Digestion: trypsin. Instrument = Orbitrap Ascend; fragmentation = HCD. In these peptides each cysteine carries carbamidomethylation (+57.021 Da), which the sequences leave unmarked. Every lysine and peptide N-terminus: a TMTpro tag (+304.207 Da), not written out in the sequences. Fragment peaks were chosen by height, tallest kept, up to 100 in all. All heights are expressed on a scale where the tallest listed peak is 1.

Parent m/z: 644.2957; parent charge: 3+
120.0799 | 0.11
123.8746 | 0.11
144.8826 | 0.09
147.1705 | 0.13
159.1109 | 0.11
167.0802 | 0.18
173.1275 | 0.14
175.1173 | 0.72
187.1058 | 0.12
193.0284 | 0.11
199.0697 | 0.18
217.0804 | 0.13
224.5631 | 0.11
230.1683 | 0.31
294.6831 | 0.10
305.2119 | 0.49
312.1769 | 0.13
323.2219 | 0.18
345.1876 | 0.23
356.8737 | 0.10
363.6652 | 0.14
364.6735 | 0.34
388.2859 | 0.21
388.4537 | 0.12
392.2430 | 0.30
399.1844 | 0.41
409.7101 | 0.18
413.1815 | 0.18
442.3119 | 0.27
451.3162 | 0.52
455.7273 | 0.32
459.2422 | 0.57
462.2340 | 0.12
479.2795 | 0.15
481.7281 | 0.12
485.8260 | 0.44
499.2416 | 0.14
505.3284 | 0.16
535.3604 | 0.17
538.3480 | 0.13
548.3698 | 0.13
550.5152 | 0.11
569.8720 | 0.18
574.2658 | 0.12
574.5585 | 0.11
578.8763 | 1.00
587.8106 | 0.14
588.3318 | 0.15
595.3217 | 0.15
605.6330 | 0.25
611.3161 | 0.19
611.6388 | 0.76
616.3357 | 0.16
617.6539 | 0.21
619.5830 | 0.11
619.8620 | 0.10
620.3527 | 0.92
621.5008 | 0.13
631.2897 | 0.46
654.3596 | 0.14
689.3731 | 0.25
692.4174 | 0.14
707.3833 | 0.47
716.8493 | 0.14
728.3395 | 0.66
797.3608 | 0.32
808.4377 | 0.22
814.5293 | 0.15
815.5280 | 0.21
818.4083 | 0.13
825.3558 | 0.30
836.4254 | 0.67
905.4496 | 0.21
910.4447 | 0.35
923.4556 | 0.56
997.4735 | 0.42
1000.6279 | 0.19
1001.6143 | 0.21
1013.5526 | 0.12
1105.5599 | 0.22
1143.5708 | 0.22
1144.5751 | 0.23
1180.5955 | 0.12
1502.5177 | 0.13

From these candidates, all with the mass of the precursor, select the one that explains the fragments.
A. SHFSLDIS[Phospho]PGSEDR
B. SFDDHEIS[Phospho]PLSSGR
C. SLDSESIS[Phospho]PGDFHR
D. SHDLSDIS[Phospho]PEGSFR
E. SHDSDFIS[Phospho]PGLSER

Choice C, SLDSESIS[Phospho]PGDFHR. Matches among the b and y ions: 2 for A, 3 for B, 13 for C, 2 for D and 4 for E.

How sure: near certain, 99%
Identified fragments:
  620.3527 b3
  611.6388 precursor-H3PO4³⁺
  175.1173 y1
  836.4254 b5
  728.3395 y6
  459.2422 y3
  923.4556 b6
  305.2119 whole tag
  707.3833 b4
  631.2897 y5
  997.4735 y9-H3PO4
  399.1844 y7-H3PO4²⁺
  910.4447 y8-H3PO4
  364.6735 y6²⁺
  455.7273 y8-H3PO4²⁺
  797.3608 y7-H3PO4
  392.2430 b1
  689.3731 b4-H2O
  1105.5599 b8-H3PO4
  905.4496 b6-H2O
  199.0697 int. SE-H2O
  505.3284 b2
  499.2416 y9-H3PO4²⁺
  312.1769 y2
  217.0804 int. SE
  818.4083 b5-H2O
  574.2658 y4
  120.0799 imm. F